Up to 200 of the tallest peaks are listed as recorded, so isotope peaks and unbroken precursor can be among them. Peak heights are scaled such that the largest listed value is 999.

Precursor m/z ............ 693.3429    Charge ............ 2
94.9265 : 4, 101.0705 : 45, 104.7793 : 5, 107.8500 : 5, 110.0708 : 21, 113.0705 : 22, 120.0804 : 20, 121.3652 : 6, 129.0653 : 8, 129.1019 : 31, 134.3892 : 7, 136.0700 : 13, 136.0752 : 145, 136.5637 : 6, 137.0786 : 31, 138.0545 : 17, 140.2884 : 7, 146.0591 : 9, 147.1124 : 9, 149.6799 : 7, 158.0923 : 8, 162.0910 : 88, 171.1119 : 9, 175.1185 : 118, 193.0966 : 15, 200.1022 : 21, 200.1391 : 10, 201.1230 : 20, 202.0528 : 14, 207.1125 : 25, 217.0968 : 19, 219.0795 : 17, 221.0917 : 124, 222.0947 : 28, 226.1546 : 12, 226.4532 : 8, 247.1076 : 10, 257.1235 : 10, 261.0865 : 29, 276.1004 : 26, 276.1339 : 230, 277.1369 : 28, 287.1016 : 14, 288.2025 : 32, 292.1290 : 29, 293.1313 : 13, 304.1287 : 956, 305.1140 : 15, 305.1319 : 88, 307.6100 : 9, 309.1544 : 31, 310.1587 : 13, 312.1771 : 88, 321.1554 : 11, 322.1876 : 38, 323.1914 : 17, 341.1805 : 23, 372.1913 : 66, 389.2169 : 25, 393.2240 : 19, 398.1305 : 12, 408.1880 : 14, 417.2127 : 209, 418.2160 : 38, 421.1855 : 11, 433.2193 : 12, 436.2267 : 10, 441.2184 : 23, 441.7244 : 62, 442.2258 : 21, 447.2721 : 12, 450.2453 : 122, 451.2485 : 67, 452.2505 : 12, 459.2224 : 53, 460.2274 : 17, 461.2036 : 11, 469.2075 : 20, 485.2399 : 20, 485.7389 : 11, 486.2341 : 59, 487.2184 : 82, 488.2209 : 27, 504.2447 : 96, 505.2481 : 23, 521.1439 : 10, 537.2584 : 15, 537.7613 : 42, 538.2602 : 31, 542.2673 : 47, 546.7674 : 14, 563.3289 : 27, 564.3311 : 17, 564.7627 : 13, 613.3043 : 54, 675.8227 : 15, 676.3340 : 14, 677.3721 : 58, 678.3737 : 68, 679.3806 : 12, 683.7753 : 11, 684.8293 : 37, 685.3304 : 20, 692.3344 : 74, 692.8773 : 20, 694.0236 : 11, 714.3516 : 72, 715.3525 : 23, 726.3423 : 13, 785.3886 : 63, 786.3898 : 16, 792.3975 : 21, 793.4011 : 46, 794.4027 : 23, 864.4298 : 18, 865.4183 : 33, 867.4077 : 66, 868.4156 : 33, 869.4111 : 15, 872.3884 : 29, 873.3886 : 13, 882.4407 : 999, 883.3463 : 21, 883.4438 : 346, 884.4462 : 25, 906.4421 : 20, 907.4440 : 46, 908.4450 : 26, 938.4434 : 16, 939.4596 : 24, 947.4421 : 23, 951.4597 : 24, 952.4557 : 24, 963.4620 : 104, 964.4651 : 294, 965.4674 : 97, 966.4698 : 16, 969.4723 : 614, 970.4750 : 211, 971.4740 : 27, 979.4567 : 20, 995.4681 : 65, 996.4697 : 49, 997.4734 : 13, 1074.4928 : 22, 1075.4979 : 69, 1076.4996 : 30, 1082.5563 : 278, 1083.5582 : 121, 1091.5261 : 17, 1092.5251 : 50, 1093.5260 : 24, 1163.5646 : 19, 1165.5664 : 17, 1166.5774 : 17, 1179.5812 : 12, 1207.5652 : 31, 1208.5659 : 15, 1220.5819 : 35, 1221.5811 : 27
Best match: [Delta:H(2)C(2)]-YNISPATATEHR
Probability correct: 85%
Modifications: an acetaldehyde adduct on the N-terminus | Theoretical neutral mass: 1384.6735 Da | Error: -1.6 ppm | Neutral mass: 1384.671 Da | Residues whose order the peaks leave open: Y1-N2
Identified fragments: 110.0708 [immonium H], 136.0752 [immonium Y], 137.0786 [immonium Y 13C], 158.0923 [y1-NH3], 162.0910 [a1], 175.1185 [y1], 201.1230 [int. IS], 276.1339 [a2], 277.1369 [a2 13C], 287.1016 [b2-NH3], 304.1287 [b2], 305.1319 [b2 13C], 312.1771 [y2], 341.1805 [int. PATA], 389.2169 [a3], 417.2127 [b3], 418.2160 [b3 13C], 441.2184 [y3], 441.7244 [y8++], 442.2258 [int. PATAT], 485.2399 [y9++], 485.7389 [y9++ 13C], 486.2341 [b4-H2O], 487.2184 [b4-NH3], 488.2209 [b4-NH3 13C], 504.2447 [b4], 505.2481 [b4 13C], 542.2673 [y4], 613.3043 [y5], 684.8293 [p-NH3++], 685.3304 [p-NH3++ 13C], 714.3516 [y6], 715.3525 [y6 13C], 785.3886 [y7], 786.3898 [y7 13C], 864.4298 [y8-H2O], 865.4183 [y8-NH3], 882.4407 [y8], 883.4438 [y8 13C], 884.4462 [y8 13C2], 951.4597 [y9-H2O], 952.4557 [y9-H2O 13C], 969.4723 [y9], 970.4750 [y9 13C], 971.4740 [y9 13C2], 1082.5563 [y10], 1083.5582 [y10 13C], 1179.5812 [y11-NH3]

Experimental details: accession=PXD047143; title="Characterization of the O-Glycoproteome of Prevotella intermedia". This sample is of Prevotella intermedia ATCC 25611 = DSM 20706 origin. Peptides were produced with trypsin as the protease. The instrument used was Orbitrap Fusion Lumos.